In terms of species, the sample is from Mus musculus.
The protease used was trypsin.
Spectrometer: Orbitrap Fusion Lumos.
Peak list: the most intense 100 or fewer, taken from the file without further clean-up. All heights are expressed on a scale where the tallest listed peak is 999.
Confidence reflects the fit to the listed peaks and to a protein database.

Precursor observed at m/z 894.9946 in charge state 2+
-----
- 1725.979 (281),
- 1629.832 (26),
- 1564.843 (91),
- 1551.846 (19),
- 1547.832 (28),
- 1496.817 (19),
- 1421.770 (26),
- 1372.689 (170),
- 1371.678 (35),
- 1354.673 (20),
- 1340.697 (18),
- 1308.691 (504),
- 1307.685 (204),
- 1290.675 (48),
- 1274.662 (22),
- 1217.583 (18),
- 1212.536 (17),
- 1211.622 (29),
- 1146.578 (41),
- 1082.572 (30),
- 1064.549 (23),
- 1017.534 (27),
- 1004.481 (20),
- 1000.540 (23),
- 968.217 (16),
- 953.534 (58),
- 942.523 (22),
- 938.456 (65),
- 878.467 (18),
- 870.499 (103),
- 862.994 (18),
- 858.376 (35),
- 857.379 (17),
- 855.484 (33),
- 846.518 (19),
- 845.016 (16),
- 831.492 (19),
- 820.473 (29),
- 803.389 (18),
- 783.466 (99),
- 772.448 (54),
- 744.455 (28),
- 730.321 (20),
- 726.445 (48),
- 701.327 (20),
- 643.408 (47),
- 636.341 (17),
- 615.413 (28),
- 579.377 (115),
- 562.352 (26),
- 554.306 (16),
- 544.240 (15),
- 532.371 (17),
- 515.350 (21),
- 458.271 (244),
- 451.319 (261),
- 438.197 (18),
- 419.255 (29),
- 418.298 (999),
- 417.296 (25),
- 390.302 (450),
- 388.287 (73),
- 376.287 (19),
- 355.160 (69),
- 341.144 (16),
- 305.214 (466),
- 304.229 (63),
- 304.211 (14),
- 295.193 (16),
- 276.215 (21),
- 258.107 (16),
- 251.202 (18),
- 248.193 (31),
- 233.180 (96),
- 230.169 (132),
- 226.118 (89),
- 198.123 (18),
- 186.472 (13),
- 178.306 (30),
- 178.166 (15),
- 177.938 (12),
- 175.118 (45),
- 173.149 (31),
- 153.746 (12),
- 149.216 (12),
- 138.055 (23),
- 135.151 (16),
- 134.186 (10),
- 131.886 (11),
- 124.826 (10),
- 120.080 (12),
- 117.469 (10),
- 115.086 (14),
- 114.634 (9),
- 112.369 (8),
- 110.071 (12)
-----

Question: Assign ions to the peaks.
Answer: immonium F = 120.08 | reporter = 135.15 | intact tag = 305.21 | int. PQE = 355.16 | a(1) = 390.30 | b(1) = 418.30 | y(1) = 451.32 | b(2) = 515.35 | y(2)-NH3 = 562.35 | y(2) = 579.38 | a(3) = 615.41 | b(3) = 643.41 | y(3) = 726.45 | a(4) = 744.46 | b(4) = 772.45 | y(4) = 783.47 | b(5)-CH4SO = 855.48 | parent-CH4SO++ = 862.99 | y(5) = 870.50 | b(6)-CH4SO = 942.52 | y(6)-CH4SO = 953.53 | y(6) = 1017.53 | y(7)-CH4SO = 1082.57 | y(7) = 1146.58 | b(9)-CH4SO = 1274.66 | y(9)-CH4SO = 1307.69 | y(9) = 1371.68

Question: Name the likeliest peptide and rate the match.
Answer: [+304.2071]-LPQEM[+15.9949]SGFQK[+304.2071] (99%)

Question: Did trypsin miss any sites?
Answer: Count: 0.

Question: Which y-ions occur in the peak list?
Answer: y1, y2, y3, y4, y5, y6, y7 and y9.